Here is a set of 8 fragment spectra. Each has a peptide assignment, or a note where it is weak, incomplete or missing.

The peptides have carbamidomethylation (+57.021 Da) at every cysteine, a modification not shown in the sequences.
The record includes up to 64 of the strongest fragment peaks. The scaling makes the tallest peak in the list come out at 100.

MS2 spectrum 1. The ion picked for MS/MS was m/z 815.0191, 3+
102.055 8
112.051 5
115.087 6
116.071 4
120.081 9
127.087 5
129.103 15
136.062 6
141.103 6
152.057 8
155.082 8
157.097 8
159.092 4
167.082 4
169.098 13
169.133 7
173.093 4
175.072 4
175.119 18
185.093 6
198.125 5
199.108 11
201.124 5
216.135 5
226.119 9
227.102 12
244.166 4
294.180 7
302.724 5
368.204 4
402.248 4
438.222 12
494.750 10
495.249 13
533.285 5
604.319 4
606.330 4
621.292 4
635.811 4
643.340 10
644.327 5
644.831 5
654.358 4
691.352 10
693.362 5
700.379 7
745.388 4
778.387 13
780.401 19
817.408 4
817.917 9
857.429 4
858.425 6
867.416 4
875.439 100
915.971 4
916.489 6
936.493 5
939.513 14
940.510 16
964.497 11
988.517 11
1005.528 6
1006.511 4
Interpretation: SSSKEES(+79.97)ENGDGPALPSSATWAR
Posterior probability: 45%
Other candidates: SSS(+79.97)KEESENGDGPALPSSATWAR (30%); S(+79.97)SSKEESENGDGPALPSSATWAR (10%)
The fragments leave the site open.
Precursor neutral mass: 2442.035 Da
Fragment matches for the first candidate: 175.119 is y1; 533.285 is y4; 604.319 is y5; 691.352 is y6; 778.387 is y7; 875.439 is y8; 438.222 is y8++; 988.517 is y9; 175.072 is b2; 857.429 is y8-H2O; 226.119 is internal GPA; 102.055 is imm. E; 159.092 is imm. W

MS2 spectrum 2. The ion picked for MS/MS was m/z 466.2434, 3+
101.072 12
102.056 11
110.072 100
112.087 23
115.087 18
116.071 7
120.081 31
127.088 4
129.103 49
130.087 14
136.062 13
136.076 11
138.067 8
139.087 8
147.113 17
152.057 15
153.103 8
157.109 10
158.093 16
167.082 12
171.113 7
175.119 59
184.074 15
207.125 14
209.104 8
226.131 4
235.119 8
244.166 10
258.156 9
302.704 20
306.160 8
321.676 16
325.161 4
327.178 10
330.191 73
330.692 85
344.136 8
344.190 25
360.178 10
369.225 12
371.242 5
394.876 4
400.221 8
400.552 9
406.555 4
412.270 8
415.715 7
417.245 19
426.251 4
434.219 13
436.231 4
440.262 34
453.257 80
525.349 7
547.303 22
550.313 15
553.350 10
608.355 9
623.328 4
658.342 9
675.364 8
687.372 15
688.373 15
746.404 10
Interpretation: RTS(+79.97)LIAQLQMR
Posterior probability: 95%
Precursor neutral mass: 1395.708 Da
Fragment matches: 175.119 is y1; 306.160 is y2; 434.219 is y3; 547.303 is y4; 675.364 is y5; 746.404 is y6; 258.156 is b2; 157.109 is y1-H2O; 158.093 is y1-NH3; 658.342 is y5-NH3; 327.178 is b3-H3PO4; 440.262 is b4-H3PO4; 553.350 is b5-H3PO4; 101.072 is imm. Q; 112.087 is imm. R-NH3

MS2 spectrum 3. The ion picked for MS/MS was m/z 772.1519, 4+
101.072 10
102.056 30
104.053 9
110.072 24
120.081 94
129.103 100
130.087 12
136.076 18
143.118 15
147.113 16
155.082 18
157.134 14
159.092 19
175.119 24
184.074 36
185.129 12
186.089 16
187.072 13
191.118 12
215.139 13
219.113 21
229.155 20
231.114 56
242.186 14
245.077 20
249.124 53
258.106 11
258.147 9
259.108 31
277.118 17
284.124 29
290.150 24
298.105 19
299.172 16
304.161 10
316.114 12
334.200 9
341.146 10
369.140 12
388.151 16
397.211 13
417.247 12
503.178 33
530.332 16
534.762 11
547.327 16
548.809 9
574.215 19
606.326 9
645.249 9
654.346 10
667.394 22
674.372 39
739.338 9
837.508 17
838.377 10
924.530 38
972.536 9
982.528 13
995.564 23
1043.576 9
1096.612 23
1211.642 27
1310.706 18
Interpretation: EFEDAAFALKPGEISGIVDTASGLHLIER
Posterior probability: 90%
Precursor neutral mass: 3084.578 Da
Fragment matches: 175.119 is y1; 304.161 is y2; 417.247 is y3; 530.332 is y4; 667.394 is y5; 334.200 is y5++; 837.508 is y7; 924.530 is y8; 995.564 is y9; 1096.612 is y10; 548.809 is y10++; 1211.642 is y11; 606.326 is y11++; 1310.706 is y12; 982.528 is y19++; 277.118 is b2; 259.108 is b2-H2O; 388.151 is b3-H2O; 503.178 is b4-H2O; 574.215 is b5-H2O; 645.249 is b6-H2O; 102.056 is a1; 249.124 is a2; 155.082 is internal PG; 157.134 is internal AL-CO; 185.129 is internal AL; 187.072 is internal DA; 191.118 is internal AF-CO; 219.113 is internal AF; 242.186 is internal LK; 245.077 is internal ED; 258.147 is internal ISG; 284.124 is internal PGE; 290.150 is internal AAF; 298.105 is internal EDA-H2O; 316.114 is internal EDA; 397.211 is internal PGEI; 110.072 is imm. H; 120.081 is imm. F

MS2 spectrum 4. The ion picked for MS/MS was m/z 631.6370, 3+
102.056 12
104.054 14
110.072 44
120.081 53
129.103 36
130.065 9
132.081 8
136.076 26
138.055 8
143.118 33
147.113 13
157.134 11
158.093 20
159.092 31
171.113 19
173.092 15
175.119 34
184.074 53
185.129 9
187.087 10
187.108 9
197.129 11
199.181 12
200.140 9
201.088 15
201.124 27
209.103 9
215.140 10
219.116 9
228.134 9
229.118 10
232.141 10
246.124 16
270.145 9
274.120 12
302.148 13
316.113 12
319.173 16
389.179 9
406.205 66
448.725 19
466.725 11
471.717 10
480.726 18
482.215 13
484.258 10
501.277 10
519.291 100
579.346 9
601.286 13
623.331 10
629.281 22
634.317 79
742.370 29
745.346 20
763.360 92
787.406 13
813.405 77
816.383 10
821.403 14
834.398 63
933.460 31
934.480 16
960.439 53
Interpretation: SWAHFLAM(+15.99)VAEDLSSGR
Posterior probability: 99%
Precursor neutral mass: 1891.889 Da
Fragment matches: 175.119 is y1; 232.141 is y2; 319.173 is y3; 406.205 is y4; 519.291 is y5; 634.317 is y6; 763.360 is y7; 834.398 is y8; 933.460 is y9; 274.120 is b2; 482.215 is b4; 629.281 is b5; 742.370 is b6; 813.405 is b7; 960.439 is b8; 480.726 is b8++; 158.093 is y1-NH3; 302.148 is y3-NH3; 389.179 is y4-NH3; 501.277 is y5-H2O; 745.346 is y7-H2O; 816.383 is y8-H2O; 471.717 is b8-H2O++; 246.124 is a2; 601.286 is a5; 143.118 is internal VA-CO; 157.134 is internal LA-CO; 171.113 is internal VA; 173.092 is internal AE-CO; 185.129 is internal LA; 201.088 is internal AE; 201.124 is internal LS; 209.103 is internal AH; 229.118 is internal DL; 316.113 is internal AED; 102.056 is imm. E; 104.054 is imm. M; 110.072 is imm. H; 120.081 is imm. F; 159.092 is imm. W

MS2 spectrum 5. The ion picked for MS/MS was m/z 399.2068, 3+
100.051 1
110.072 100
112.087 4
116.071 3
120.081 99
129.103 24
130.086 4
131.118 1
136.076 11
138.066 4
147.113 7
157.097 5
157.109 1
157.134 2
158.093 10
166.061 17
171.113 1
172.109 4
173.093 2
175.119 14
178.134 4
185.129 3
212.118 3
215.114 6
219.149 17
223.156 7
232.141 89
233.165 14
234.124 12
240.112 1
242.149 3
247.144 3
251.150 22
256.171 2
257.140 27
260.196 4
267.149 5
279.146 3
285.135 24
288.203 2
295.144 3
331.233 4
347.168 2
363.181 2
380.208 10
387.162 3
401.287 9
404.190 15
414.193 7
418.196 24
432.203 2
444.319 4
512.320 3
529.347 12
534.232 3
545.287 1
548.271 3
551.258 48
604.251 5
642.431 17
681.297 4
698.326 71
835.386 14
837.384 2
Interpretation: VFIHFFGDGR with an M+1 precursor
Posterior probability: 90%
Precursor neutral mass: 1194.599 Da (M+1 peak)
Fragment matches: 175.119 is y1; 232.141 is y2; 347.168 is y3; 404.190 is y4; 551.258 is y5; 698.326 is y6; 835.386 is y7; 418.196 is y7++; 548.271 is y9++; 247.144 is b2; 157.109 is y1-H2O; 158.093 is y1-NH3; 215.114 is y2-NH3; 387.162 is y4-NH3; 534.232 is y5-NH3; 681.297 is y6-NH3; 219.149 is a2; 223.156 is internal IH-CO; 251.150 is internal IH; 257.140 is internal HF-CO; 267.149 is internal FF-CO; 285.135 is internal HF; 295.144 is internal FF; 432.203 is internal HFF; 545.287 is internal FIHF; 110.072 is imm. H; 112.087 is imm. R-NH3; 120.081 is imm. F

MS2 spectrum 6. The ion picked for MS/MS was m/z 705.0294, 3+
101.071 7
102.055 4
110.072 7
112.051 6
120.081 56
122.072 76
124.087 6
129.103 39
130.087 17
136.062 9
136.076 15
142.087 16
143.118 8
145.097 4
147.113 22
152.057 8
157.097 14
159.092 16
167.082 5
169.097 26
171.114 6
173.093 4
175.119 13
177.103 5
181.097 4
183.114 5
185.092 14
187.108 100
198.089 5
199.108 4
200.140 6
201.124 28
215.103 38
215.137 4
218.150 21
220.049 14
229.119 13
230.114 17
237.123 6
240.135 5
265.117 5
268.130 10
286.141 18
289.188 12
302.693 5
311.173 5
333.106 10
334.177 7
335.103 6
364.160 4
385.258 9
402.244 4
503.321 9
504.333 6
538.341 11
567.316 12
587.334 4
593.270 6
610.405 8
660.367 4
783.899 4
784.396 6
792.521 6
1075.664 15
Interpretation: SPTYVTQYPSVLS(+79.97)PKPLR
Posterior probability: 85%
Precursor neutral mass: 2112.066 Da
Fragment matches: 175.119 is y1; 385.258 is y3; 610.405 is y5; 587.334 is y10++; 185.092 is b2; 286.141 is b3; 792.521 is y7-H3PO4; 1075.664 is y10-H3PO4; 538.341 is y10-H3PO4++; 167.082 is b2-H2O; 268.130 is b3-H2O; 157.097 is a2; 101.071 is imm. Q; 136.076 is imm. Y

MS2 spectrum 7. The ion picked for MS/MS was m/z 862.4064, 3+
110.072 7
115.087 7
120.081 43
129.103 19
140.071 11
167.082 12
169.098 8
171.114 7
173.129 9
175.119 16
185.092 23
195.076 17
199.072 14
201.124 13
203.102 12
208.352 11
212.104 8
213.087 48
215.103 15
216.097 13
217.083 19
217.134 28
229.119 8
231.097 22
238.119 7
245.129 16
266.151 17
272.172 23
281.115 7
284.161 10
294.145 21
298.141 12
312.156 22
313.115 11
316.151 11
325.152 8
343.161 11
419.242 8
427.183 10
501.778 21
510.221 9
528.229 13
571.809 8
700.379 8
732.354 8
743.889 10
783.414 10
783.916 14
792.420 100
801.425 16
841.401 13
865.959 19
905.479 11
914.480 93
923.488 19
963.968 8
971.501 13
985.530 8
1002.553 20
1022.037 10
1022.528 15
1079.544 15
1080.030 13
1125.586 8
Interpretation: ETVDTNPFPSSAVAS(+79.97)PTTAGRFPR
Posterior probability: 95%
Precursor neutral mass: 2584.197 Da
Fragment matches: 175.119 is y1; 272.172 is y2; 419.242 is y3; 905.479 is y8; 1002.553 is y9; 501.778 is y9++; 841.401 is y16++; 231.097 is b2; 985.530 is y9-NH3; 571.809 is y11-H3PO4++; 700.379 is y14-H3PO4++; 743.889 is y15-H3PO4++; 792.420 is y16-H3PO4++; 865.959 is y17-H3PO4++; 914.480 is y18-H3PO4++; 971.501 is y19-H3PO4++; 1022.037 is y20-H3PO4++; 1079.544 is y21-H3PO4++; 213.087 is b2-H2O; 312.156 is b3-H2O; 427.183 is b4-H2O; 528.229 is b5-H2O; 203.102 is a2; 167.082 is internal PS-H2O; 171.114 is internal AV; 173.129 is internal TV-CO; 185.092 is internal PS; 199.072 is internal DT-H2O; 201.124 is internal TV; 212.104 is internal NP; 215.103 is internal VD; 216.097 is internal TN; 217.083 is internal DT; 217.134 is internal PF-CO; 245.129 is internal PF; 298.141 is internal TVD-H2O; 316.151 is internal TVD; 343.161 is internal PSSA; 120.081 is imm. F

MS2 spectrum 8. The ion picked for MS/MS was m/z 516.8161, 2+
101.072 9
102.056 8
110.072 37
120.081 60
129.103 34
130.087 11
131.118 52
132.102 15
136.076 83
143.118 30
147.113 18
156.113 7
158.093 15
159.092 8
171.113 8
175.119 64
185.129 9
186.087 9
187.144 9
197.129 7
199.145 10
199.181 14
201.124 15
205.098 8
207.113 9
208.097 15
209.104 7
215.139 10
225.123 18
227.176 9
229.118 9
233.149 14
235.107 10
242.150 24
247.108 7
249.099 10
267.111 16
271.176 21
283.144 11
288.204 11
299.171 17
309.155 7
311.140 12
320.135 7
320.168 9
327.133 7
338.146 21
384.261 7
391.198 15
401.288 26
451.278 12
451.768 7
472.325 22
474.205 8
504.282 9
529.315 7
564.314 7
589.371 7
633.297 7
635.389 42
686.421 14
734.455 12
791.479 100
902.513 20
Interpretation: LQGVYALLR
Posterior probability: 99%
Precursor neutral mass: 1031.618 Da
Fragment matches: 175.119 is y1; 288.204 is y2; 401.288 is y3; 472.325 is y4; 635.389 is y5; 734.455 is y6; 791.479 is y7; 242.150 is b2; 299.171 is b3; 158.093 is y1-NH3; 384.261 is y3-NH3; 902.513 is y8-NH3; 225.123 is b2-NH3; 271.176 is a3; 185.129 is internal AL; 186.087 is internal QG; 199.181 is internal LL-CO; 207.113 is internal YA-CO; 227.176 is internal LL; 235.107 is internal YA; 391.198 is internal GVYA; 101.072 is imm. Q; 136.076 is imm. Y

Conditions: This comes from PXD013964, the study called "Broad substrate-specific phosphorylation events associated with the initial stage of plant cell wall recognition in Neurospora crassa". Taxonomy: Neurospora crassa. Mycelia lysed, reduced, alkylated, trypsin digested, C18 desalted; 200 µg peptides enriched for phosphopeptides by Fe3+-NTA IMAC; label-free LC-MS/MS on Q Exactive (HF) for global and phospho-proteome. The proteins were cleaved with trypsin.